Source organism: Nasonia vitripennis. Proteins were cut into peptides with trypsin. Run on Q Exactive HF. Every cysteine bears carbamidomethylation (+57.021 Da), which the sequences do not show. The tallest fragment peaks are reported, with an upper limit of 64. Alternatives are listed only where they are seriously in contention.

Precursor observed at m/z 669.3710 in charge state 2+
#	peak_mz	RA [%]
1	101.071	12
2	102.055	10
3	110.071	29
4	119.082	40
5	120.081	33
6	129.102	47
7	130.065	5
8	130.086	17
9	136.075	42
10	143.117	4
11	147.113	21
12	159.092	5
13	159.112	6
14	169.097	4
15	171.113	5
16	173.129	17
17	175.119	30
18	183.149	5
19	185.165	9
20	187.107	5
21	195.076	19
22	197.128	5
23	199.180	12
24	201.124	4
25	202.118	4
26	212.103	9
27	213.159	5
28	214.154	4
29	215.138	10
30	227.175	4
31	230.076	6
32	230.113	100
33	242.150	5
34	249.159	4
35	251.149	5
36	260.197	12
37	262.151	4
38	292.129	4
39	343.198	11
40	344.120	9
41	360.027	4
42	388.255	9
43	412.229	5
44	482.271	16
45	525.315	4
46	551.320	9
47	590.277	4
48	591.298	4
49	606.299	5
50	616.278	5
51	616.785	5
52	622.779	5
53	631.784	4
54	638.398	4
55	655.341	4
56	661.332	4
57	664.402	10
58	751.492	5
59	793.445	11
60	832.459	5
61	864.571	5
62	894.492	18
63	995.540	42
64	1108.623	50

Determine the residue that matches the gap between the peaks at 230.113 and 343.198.
Subtraction gives 113.085, which matches the residue mass of leucine or isoleucine (L/I) (113.084).

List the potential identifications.
- TQLTTELYQLK - 99%

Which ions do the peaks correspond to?
101.071 [imm(Q)] | 102.055 [imm(E)] | 129.102 [y(1)-H2O] | 130.086 [y(1)-NH3] | 136.075 [imm(Y)] | 147.113 [y(1)] | 197.128 [LT-H2O internal] | 202.118 [a(2)] | 212.103 [b(2)-H2O] | 214.154 [QL-CO internal] | 215.138 [LT internal] | 230.113 [b(2)] | 242.150 [QL internal] | 260.197 [y(2)] | 292.129 [YQ internal] | 343.198 [b(3)] | 388.255 [y(3)] | 551.320 [y(4)] | 664.402 [y(5)] | 793.445 [y(6)] | 894.492 [y(7)] | 995.540 [y(8)] | 1108.623 [y(9)]

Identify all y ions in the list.
y1, y2, y3, y4, y5, y6, y7, y8 and y9.

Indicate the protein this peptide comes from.
Uncharacterized protein (100123101, A0A7M7J1L6), residues 583 to 593.